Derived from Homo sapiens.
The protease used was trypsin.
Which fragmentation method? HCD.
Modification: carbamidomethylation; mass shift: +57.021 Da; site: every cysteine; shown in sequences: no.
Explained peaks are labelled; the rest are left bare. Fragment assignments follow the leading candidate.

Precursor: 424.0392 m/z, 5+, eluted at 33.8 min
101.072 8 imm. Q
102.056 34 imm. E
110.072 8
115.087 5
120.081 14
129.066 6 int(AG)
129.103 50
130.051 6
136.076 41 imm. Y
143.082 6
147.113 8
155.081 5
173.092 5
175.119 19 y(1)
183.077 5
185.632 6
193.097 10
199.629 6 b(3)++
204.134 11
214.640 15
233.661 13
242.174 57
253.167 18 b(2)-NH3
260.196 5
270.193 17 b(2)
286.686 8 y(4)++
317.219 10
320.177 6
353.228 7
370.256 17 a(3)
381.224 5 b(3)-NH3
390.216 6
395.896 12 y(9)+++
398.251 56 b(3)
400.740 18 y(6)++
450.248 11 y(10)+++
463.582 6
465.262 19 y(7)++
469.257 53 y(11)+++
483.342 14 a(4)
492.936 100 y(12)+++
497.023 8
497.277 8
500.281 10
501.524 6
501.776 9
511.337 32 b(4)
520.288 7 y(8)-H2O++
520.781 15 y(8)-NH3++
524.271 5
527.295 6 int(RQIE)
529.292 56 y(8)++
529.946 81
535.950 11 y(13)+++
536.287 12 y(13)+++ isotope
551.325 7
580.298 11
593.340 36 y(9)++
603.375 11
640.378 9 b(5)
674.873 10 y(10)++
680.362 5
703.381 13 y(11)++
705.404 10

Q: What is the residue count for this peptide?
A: Peptide length = 17 residues.

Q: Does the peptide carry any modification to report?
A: No reportable modification.

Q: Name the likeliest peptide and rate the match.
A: LRQIEAGYKQEVEQLRR (confident)

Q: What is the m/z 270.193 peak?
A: m/z 270.193 is labelled b(2), which refers to the first 2 residues (LR), charge 1+.